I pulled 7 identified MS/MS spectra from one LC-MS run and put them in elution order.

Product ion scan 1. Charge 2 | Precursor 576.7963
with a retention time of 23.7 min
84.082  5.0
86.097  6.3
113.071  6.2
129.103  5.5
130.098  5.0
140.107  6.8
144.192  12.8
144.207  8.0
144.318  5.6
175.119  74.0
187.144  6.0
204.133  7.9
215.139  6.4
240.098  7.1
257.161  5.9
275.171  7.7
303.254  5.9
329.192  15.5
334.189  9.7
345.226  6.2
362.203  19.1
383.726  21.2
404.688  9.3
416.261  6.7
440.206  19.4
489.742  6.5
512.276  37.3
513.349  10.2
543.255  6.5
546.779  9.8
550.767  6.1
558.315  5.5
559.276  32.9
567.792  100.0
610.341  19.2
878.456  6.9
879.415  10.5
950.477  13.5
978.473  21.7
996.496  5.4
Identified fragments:
ion	m/z
y1	175.119
y3	345.226
y4	416.261
y6	610.341
y7 2+	383.726
y9 2+	512.276
b4	543.255
b7 2+	404.688
b8	879.415
b8 2+	440.206
b9	978.473
b9 2+	489.742
y2-NH3	257.161
y8-NH3	878.456
b2-H2O	240.098
a9	950.477
p-H2O 2+	567.792
Rank 1: EQERGHAAVR - 0.99
Chemical formula: C46H77N19O16; Share of listed intensity explained: 64%; Bonds covered: 7 of 9; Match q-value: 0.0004

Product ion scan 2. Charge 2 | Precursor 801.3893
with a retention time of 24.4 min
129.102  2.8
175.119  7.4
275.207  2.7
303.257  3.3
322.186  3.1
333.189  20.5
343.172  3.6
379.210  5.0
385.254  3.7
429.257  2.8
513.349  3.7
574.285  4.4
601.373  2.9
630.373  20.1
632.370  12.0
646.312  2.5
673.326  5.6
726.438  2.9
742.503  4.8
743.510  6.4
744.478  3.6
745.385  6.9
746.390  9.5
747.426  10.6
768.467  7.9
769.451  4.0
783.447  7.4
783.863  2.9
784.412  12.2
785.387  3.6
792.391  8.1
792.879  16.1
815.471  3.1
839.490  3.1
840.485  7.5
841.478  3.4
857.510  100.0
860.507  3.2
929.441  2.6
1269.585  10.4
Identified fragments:
ion	m/z
y1	175.119
y3	333.189
y7	673.326
b3	343.172
b10	929.441
b14	1269.585
p-NH3 2+	792.879
Rank 1: ARDAAGSGDKPGADTGR - 0.90
Chemical formula: C62H104N24O26; Share of listed intensity explained: 19%; Bonds covered: 4 of 16; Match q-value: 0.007

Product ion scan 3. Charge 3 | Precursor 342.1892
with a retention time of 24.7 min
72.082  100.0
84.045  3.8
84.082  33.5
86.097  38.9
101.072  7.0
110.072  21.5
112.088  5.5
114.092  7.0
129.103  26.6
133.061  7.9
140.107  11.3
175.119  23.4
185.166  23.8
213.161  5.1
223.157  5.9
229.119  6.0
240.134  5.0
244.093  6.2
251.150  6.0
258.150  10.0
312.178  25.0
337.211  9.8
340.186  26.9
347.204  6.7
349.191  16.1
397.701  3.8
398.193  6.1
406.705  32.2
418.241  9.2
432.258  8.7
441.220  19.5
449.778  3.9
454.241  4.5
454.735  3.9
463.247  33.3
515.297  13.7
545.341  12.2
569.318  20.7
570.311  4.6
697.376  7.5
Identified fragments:
ion	m/z
y1	175.119
y2	312.178
y3	441.220
y4	569.318
y5	697.376
y5 2+	349.191
y6 2+	406.705
y7 2+	463.247
b2	213.161
y5-H2O 2+	340.186
y6-H2O 2+	397.701
y6-NH3 2+	398.193
y7-H2O 2+	454.241
y7-NH3 2+	454.735
a2	185.166
internal LD	229.119
internal DQ	244.093
immonium V	72.082
immonium E-H2O	84.045
immonium K-NH3	84.082
immonium L/I	86.097
immonium Q	101.072
immonium H	110.072
immonium R-NH3	112.088
Rank 1: VLDQKEHR - 0.99
Chemical formula: C43H73N15O14; Share of listed intensity explained: 76%; Bonds covered: 7 of 7; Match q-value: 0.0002

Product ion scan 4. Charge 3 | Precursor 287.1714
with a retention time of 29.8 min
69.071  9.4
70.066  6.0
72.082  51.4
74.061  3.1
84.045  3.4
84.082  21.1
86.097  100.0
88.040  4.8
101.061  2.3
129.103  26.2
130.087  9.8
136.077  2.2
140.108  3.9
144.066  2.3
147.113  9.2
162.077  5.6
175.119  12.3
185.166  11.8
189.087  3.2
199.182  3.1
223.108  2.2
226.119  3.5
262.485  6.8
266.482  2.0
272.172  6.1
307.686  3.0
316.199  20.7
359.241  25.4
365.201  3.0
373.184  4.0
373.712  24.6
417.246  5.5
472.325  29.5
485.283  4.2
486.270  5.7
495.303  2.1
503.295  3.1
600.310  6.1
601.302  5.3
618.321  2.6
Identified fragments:
ion	m/z
y1	147.113
y1 2+	74.061
y5 2+	316.199
y6 2+	373.712
b4	486.270
y1-H2O	129.103
y1-NH3	130.087
y5-NH3 2+	307.686
y6-NH3 2+	365.201
internal DTR	373.184
internal TRLN	485.283
immonium K-NH3	84.082
immonium L/I	86.097
immonium D	88.040
Rank 1: IDTRLNK - 0.90
Chemical formula: C36H66N12O12; Share of listed intensity explained: 52%; Bonds covered: 4 of 6; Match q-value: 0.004

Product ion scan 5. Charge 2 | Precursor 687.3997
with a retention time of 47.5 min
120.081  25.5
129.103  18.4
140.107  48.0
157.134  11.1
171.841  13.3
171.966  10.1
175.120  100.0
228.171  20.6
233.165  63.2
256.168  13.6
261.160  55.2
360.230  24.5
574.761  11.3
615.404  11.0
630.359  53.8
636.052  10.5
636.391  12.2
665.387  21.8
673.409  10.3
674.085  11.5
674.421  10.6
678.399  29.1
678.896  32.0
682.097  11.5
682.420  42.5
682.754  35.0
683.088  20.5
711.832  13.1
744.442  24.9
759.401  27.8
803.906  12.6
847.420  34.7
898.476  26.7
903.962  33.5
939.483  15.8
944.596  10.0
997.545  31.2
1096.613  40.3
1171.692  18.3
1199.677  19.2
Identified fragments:
ion	m/z
y1	175.120
y6	630.359
y7	759.401
b2	261.160
b3	360.230
b5	615.404
b6	744.442
b11	1199.677
y8-NH3	898.476
y9-NH3	997.545
y10-NH3	1096.613
a2	233.165
a11	1171.692
p-H2O 2+	678.399
immonium F	120.081
p-H2O 2+ isotope	678.896
Rank 1: FIVVREPSGTLR - 0.90
Chemical formula: C62H104N18O17; Share of listed intensity explained: 56%; Bonds covered: 5 of 11; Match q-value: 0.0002

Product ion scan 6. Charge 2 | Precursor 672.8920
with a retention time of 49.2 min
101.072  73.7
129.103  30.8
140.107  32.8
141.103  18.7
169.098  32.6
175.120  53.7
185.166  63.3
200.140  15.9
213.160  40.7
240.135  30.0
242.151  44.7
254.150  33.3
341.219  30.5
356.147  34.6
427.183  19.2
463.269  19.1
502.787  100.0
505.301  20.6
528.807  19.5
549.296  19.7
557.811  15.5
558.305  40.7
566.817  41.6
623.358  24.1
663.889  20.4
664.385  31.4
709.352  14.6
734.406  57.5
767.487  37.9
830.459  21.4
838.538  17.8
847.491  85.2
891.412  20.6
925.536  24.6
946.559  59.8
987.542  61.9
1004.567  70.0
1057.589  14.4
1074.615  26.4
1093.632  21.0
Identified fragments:
ion	m/z
y1	175.120
y9	1004.567
y9 2+	502.787
y10 2+	566.817
y11 2+	623.358
b2	213.160
b3	341.219
y9-NH3	987.542
y10-H2O 2+	557.811
y10-NH3 2+	558.305
a2	185.166
p-H2O 2+	663.889
p-NH3 2+	664.385
internal LQ	242.151
immonium Q	101.072
Rank 1: VLQPGTALFSRR - 0.90
Chemical formula: C60H101N19O16; Share of listed intensity explained: 49%; Bonds covered: 4 of 11; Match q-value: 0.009

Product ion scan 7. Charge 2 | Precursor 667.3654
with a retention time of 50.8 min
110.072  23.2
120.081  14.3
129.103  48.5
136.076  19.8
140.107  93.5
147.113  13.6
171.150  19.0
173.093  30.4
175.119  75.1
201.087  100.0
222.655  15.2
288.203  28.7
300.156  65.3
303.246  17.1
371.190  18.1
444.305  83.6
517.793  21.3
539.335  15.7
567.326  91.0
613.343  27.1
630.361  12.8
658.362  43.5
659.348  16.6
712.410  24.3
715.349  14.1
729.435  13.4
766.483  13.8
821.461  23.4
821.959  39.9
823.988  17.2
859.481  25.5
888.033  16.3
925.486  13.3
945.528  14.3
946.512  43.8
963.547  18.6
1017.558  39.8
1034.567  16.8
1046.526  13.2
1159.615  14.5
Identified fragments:
ion	m/z
y1	175.119
y2	288.203
y3	444.305
y5	630.361
y6	729.435
y8	963.547
y9	1034.567
y9 2+	517.793
y10 2+	567.326
b2	201.087
b3	300.156
b4	371.190
b10	1046.526
b11	1159.615
y5-NH3	613.343
y6-NH3	712.410
y7-NH3	859.481
y8-H2O	945.528
y8-NH3	946.512
y9-NH3	1017.558
a2	173.093
p-H2O 2+	658.362
immonium F	120.081
Rank 1: AEVASFVADRLR - 0.99
Chemical formula: C58H96N18O18; Share of listed intensity explained: 67%; Bonds covered: 8 of 11; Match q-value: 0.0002

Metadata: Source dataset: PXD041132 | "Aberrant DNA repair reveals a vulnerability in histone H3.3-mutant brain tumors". This one is from Homo sapiens. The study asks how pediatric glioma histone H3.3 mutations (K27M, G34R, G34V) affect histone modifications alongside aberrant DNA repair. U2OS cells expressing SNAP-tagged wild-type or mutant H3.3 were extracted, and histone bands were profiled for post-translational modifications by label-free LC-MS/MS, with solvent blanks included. Enzyme: trypsin. Acquired on Q Exactive HF with HCD.